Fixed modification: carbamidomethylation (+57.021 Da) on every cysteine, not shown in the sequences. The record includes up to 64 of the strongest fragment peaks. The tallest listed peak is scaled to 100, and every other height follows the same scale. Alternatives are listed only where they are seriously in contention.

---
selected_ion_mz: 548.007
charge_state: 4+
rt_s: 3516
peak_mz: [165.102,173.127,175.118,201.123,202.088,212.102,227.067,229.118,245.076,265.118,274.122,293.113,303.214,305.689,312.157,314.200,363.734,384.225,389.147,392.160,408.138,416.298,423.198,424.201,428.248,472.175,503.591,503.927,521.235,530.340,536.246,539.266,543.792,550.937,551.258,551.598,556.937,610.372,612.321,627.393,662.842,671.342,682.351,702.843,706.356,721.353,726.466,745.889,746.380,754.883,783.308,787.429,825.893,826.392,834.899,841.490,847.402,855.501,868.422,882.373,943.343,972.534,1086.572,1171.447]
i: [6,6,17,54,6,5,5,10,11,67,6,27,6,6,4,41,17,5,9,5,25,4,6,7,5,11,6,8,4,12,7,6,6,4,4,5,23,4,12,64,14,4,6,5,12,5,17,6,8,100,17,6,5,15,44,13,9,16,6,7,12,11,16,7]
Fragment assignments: 175.118 = y1 +R, 303.214 = y2 +K, 416.298 = y3 +I, 530.340 = y4 +N, 627.393 = y5 +P, 314.200 = y5++, 726.466 = y6 +V, 363.734 = y6++, 841.490 = y7 +D, 972.534 = y8 +M, 1086.572 = y9 +N, 543.792 = y9++, 612.321 = y10++ +H, 662.842 = y11++ +T, 706.356 = y12++ +S, 754.883 = y13++ +P, 503.591 = y13+++, 834.899 = y14++ +C, 556.937 = y14+++, 293.113 = b2 +YE, 408.138 = b3 +D, 610.372 = y5-NH3, 305.689 = y5-NH3++, 746.380 = y13-NH3++, 825.893 = y14-H2O++, 826.392 = y14-NH3++, 265.118 = a2, 201.123 = int(DI-CO), 212.102 = int(PN), 227.067 = int(ED-H2O), 229.118 = int(DI), 245.076 = int(ED), 274.122 = int(IC), 312.157 = int(DVP), 389.147 = int(DIC), 423.198 = int(PSTH), 503.927 = y13+++ M+1
First choice: YEDICPSTHNMDVPNIKR (prob. 0.99)
Modified residues: only the fixed ones | Elemental formula: C92H145N27O31S2 | Matched intensity: 79% | Backbone bonds with an ion: 16 of 17 | Measured neutral mass: 2187.999 Da

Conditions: The sample originates from Cricetulus griseus. The sample: strain: CHO-K1 (monoclonal antibody producing); material: cells; medium: SFM-II; treatment: 37 °C (no shift). Proteins were subjected to digestion with trypsin. Setup: Orbitrap Eclipse, HCD.